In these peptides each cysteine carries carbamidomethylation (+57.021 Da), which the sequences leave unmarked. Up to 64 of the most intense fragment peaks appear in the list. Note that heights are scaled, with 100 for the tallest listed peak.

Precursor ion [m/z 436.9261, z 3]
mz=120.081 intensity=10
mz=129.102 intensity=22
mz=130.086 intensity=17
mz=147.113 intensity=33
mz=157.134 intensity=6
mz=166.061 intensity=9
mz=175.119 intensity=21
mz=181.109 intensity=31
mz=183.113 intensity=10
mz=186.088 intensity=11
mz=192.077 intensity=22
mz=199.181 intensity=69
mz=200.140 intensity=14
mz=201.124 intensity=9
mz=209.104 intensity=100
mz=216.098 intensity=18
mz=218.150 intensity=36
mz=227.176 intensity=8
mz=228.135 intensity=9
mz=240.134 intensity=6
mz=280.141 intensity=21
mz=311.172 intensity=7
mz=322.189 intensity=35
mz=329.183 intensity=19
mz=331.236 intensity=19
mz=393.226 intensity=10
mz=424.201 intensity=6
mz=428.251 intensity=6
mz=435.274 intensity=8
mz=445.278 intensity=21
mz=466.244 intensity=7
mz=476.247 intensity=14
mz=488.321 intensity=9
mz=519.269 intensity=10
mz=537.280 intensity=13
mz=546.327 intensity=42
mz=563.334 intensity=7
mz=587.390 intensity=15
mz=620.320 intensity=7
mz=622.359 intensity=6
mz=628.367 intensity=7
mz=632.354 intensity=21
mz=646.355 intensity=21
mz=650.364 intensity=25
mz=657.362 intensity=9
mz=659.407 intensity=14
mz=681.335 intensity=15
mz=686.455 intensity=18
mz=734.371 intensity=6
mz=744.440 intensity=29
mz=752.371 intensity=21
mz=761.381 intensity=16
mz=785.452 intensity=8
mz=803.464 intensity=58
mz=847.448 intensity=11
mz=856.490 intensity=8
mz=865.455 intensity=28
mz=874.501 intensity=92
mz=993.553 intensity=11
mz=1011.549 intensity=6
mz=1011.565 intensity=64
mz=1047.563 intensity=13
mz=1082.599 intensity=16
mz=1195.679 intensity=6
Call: LIAHAGSLTNLAK - confident
Modified residues: none
Chemical formula: C58H101N17O17
Calculated monoisotopic mass: 1307.7561 Da
Explained intensity: 70%
Bonds covered: 12 of 12
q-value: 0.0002
From protein: Nucleolar protein 56 (Nop56, Q9D6Z1)
Matched peaks:
m/z 209.104: AH internal
m/z 874.501: y9
m/z 199.181: a2
m/z 1011.565: y10
m/z 803.464: y8
m/z 546.327: y5
m/z 218.150: y2
m/z 322.189: IAH internal
m/z 147.113: y1
m/z 181.109: AH-CO internal
m/z 650.364: b7
m/z 129.102: y1-H2O
m/z 632.354: b7-H2O
m/z 280.141: AHA internal
m/z 445.278: y4
m/z 329.183: LTN internal
m/z 331.236: y3
m/z 216.098: TN internal
m/z 130.086: y1-NH3
m/z 1082.599: y11
m/z 200.140: y2-H2O
m/z 659.407: y6
m/z 993.553: y10-H2O
m/z 393.226: y8-H2O 2+
m/z 201.124: y2-NH3
m/z 228.135: NL internal
m/z 785.452: y8-H2O
m/z 856.490: y9-H2O
m/z 227.176: b2
m/z 435.274: b4
m/z 311.172: LTN-H2O internal
m/z 563.334: b6
m/z 428.251: y4-NH3
m/z 1195.679: y12

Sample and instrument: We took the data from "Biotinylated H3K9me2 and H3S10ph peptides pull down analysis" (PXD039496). The analysed material came from Mus musculus. Recorded for this sample: strain: EGFP-SSC cell line; material: spermatogonial stem cell lysate; treatment: H3S10ph peptide bait; time: 48 h differentiation co-culture; extract: biotin-streptavidin peptide pull-down, on-bead digest. The protease used was trypsin. The peptides were measured on Orbitrap Fusion Lumos. Fragments with a clear isotope pattern were recalculated as singly charged ions.